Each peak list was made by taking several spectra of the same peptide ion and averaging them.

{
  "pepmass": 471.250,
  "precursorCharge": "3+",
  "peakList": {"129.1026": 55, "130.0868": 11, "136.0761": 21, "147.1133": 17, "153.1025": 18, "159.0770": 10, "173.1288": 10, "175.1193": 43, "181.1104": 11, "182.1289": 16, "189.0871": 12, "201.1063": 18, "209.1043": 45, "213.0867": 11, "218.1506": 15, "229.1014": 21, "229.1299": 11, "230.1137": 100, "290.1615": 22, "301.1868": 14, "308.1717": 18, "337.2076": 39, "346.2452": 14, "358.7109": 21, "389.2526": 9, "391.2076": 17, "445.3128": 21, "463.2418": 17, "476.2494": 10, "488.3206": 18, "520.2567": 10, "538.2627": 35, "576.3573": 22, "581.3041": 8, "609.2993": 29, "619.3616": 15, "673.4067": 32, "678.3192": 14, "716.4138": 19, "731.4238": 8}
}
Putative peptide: HAVTEASPM(+43.01)VKAK
P(correct): 99%
Other possibilities: n/a
Mods: carbamylation on M9
Matched intensity: 46%
Organism: Escherichia coli
Order not shown by the fragments: H1-A2, T4-E5
Marked peaks: y1+ = 147.1133, y2+ = 218.1506, y3+ = 346.2452, y4+ = 445.3128, y5+ = 619.3616, y6+ = 716.4138, y6++ = 358.7109, b2+ = 209.1043, b3+ = 308.1717, b5+ = 538.2627, b6+ = 609.2993, y1-H2O+ = 129.1026, y1-NH3+ = 130.0868, b3-H2O+ = 290.1615, b4-H2O+ = 391.2076, b5-H2O+ = 520.2567, b7-H2O+ = 678.3192, a2+ = 181.1104, a6+ = 581.3041

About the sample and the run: The sample was obtained from Escherichia coli. Fragmentation: HCD.